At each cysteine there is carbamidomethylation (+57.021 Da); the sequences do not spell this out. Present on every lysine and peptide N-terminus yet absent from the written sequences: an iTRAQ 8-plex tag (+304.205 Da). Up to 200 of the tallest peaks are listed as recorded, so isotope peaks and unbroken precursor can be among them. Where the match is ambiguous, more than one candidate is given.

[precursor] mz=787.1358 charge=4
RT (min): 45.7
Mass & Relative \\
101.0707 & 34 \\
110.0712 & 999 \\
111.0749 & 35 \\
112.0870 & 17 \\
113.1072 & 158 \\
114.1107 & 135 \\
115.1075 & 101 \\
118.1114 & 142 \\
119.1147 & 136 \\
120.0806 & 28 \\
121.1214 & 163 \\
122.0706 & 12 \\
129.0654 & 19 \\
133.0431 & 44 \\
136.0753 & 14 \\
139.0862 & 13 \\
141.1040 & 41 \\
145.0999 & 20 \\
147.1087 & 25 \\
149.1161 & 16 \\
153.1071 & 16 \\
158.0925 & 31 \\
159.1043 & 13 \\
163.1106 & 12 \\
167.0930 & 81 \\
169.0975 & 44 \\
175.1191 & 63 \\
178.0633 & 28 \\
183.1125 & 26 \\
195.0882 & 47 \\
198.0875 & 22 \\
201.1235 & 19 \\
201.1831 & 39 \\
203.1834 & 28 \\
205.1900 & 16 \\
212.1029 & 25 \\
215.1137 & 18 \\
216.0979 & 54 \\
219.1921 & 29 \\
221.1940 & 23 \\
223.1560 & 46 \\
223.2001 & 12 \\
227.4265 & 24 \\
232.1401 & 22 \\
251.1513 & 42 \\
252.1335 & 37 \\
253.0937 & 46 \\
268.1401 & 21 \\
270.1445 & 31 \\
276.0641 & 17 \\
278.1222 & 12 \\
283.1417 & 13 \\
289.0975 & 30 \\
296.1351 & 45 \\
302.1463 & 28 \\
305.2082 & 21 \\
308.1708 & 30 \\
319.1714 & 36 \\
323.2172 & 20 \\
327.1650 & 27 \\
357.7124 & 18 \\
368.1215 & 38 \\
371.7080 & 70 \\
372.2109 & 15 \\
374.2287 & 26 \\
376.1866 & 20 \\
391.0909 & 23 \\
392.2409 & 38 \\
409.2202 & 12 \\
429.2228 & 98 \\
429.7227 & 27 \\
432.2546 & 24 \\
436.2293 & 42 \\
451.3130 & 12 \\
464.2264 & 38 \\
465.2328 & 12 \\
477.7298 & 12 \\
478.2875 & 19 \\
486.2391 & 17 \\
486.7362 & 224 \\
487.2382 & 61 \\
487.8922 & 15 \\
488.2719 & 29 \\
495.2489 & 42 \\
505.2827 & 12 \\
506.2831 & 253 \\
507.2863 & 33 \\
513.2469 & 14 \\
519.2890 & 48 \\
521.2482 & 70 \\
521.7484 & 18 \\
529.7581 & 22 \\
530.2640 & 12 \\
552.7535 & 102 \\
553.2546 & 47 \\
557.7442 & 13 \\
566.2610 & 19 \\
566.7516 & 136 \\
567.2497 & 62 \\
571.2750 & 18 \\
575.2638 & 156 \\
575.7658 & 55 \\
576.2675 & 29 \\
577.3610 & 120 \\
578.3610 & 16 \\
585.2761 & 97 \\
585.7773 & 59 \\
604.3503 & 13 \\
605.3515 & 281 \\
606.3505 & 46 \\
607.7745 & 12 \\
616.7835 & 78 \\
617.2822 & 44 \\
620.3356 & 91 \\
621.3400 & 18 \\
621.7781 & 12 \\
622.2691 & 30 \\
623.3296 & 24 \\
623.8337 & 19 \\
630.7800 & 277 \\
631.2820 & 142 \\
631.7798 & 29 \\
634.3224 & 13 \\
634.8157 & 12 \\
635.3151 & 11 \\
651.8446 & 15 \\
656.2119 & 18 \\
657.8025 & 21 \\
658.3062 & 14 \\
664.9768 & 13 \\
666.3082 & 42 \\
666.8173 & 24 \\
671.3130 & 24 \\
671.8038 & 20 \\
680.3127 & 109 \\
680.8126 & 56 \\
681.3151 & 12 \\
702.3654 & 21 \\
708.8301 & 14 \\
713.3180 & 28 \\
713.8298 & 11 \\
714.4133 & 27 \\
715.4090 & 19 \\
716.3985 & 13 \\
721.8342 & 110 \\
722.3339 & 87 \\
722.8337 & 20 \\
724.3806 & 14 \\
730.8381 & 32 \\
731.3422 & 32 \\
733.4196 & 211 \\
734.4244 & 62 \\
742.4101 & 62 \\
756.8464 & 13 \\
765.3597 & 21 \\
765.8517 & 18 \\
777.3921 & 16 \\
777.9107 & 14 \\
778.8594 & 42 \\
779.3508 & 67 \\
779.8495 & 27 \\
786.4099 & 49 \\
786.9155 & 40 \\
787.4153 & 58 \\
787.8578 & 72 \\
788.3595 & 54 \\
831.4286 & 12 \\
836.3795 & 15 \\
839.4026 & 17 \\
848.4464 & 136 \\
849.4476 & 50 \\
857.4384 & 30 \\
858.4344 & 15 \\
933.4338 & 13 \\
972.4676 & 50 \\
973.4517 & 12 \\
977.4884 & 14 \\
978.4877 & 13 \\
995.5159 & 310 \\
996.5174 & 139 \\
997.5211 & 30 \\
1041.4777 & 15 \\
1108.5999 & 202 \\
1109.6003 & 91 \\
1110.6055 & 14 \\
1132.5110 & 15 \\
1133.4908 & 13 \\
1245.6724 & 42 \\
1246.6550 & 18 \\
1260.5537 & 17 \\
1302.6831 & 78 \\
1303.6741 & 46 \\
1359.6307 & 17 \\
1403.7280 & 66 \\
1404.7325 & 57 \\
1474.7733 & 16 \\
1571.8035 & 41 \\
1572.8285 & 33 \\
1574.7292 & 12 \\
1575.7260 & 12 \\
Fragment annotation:
175.1191: y1 +R
232.1401: y2 +G
319.1714: y3 +S
432.2546: y4 +L
519.2890: y5 +S
620.3356: y6 +T
733.4196: y7 +L
848.4464: y8 +D
995.5159: y9 +F
1108.5999: y10 +L
1245.6724: y11 +H
623.3296: y11++
1302.6831: y12 +G
651.8446: y12++
1403.7280: y13 +T
702.3654: y13++
1474.7733: y14 +A
1571.8035: y15 +P
392.2409: b1 +S
506.2831: b2 +N
605.3515: b3 +V
742.4101: b4 +H
371.7080: b4++
857.4384: b5 +D
429.2228: b5++
972.4676: b6 +D
486.7362: b6++
1132.5110: b7 +C
566.7516: b7++
1260.5537: b8 +Q
630.7800: b8++
1359.6307: b9 +V
680.3127: b9++
730.8381: b10++ +T
1574.7292: b11 +N
836.3795: b12++ +P
158.0925: y1-NH3
215.1137: y2-NH3
302.1463: y3-NH3
716.3985: y7-NH3
831.4286: y8-NH3
977.4884: y9-H2O
488.2719: b2-H2O
477.7298: b6-H2O++
557.7442: b7-H2O++
621.7781: b8-H2O++
622.2691: b8-NH3++
671.3130: b9-H2O++
671.8038: b9-NH3++
721.8342: b10-H2O++
778.8594: b11-H2O++
779.3508: b11-NH3++
478.2875: a2
577.3610: a3
714.4133: a4
167.0930: GH-CO internal
169.0975: PA internal
183.1125: VT-H2O internal
195.0882: GH internal
198.0875: TN-H2O internal
201.1235: VT internal
212.1029: NP internal
216.0979: TN internal
223.1560: HL-CO internal
251.1513: HL internal
252.1335: PAT-H2O internal
253.0937: HD internal
270.1445: PAT internal
276.0641: DC internal
278.1222: TGH-H2O internal
283.1417: NPA internal
289.0975: CQ internal
296.1351: TGH internal
308.1708: GHL internal
327.1650: PATG internal
368.1215: HDD internal
376.1866: LFD internal
391.0909: DDC internal
409.2202: TGHL internal
464.2264: PATGH internal
513.2469: HLFD internal
101.0707: imm. Q
110.0712: imm. H
112.0870: imm. R-NH3
133.0431: imm. C(cam)
113.1072: reporter
114.1107: reporter
115.1075: reporter
118.1114: reporter
119.1147: reporter
121.1214: reporter
111.0749: imm. H isotope
372.2109: b4++ isotope
429.7227: b5++ isotope
465.2328: PATGH internal isotope
487.2382: b6++ isotope
507.2863: b2 isotope
567.2497: b7++ isotope
578.3610: a3 isotope
606.3505: b3 isotope
621.3400: y6 isotope
623.8337: y11++ isotope
631.2820: b8++ isotope
631.7798: b8++ 2nd isotope
680.8126: b9++ isotope
681.3151: b9++ 2nd isotope
722.3339: b10-H2O++ isotope
722.8337: b10-H2O++ 2nd isotope
731.3422: b10++ isotope
734.4244: y7 isotope
779.8495: b11-NH3++ isotope
849.4476: y8 isotope
858.4344: b5 isotope
978.4877: y9-H2O isotope
996.5174: y9 isotope
997.5211: y9 2nd isotope
1109.6003: y10 isotope
1110.6055: y10 2nd isotope
1404.7325: y13 isotope
1575.7260: b11 isotope
Putative peptide: SNVHDDCQVTNPATGHLFDLTSLSGR - 99%
Modified residues: only the fixed ones
Chemical formula: C125[13C]7H209N40[15N]O46S
Precursor error: -1.9 ppm
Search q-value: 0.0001

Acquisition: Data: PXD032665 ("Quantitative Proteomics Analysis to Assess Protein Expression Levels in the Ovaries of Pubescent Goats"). Sample species: Capra hircus. Sample details: strain: Anhui white goat; material: ovary; itraq mix: prepubertal and pubertal ovaries. Protein cleavage by trypsin. Spectra from Q Exactive HF.